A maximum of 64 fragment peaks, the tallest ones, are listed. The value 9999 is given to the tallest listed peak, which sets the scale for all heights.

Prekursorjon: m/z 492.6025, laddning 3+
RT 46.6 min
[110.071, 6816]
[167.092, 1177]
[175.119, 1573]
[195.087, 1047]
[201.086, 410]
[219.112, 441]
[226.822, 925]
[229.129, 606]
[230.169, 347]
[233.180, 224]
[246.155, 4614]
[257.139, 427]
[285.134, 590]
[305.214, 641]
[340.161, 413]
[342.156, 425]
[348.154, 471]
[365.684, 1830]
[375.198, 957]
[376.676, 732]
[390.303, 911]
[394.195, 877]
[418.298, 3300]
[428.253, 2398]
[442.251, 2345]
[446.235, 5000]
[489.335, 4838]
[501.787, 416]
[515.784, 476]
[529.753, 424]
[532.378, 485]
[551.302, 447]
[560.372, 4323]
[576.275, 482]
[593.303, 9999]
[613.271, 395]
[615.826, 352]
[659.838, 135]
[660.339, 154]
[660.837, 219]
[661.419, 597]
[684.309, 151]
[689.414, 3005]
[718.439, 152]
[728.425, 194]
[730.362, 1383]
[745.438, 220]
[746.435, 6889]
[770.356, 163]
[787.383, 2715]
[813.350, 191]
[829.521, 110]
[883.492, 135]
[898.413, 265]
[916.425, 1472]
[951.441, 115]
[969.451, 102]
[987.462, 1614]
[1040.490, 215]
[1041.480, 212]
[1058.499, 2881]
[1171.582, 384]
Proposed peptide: [+304.2071]-LAAEGHFAEAR
Estimated confidence: 0.99
Lower-ranked matches: none close
Formula: C59[13C]7H103N17[15N]2O19 | Error: +0.2 ppm | Measured neutral mass: 1474.786 Da | Order not fixed by the main ion series: none
Ion assignments:
ion	m/z
y1	175.119
y2	246.155
y3	375.198
y4	446.235
y5	593.303
y6	730.362
y6 2+	365.684
y7	787.383
y7 2+	394.195
y8	916.425
y9	987.462
y10	1058.499
y10 2+	529.753
b1	418.298
b2	489.335
b3	560.372
b4	689.414
b5	746.435
b6	883.492
b6 2+	442.251
b7 2+	515.784
b8 2+	551.302
b9 2+	615.826
y2-NH3	229.129
y5-NH3	576.275
y7-NH3	770.356
y8-H2O	898.413
y9-H2O	969.451
y10-H2O	1040.490
y10-NH3	1041.480
b5-H2O	728.425
a1	390.303
a3	532.378
a4	661.419
a5	718.439
internal GH-CO	167.092
internal GH	195.087
internal AE	201.086
internal FA	219.112
internal HF-CO	257.139
internal HF	285.134
internal GHF	342.156
internal FAE	348.154
Imm-H	110.071
intact tag	305.214

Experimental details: Proteins were digested with trypsin. MS used: Orbitrap Fusion Lumos.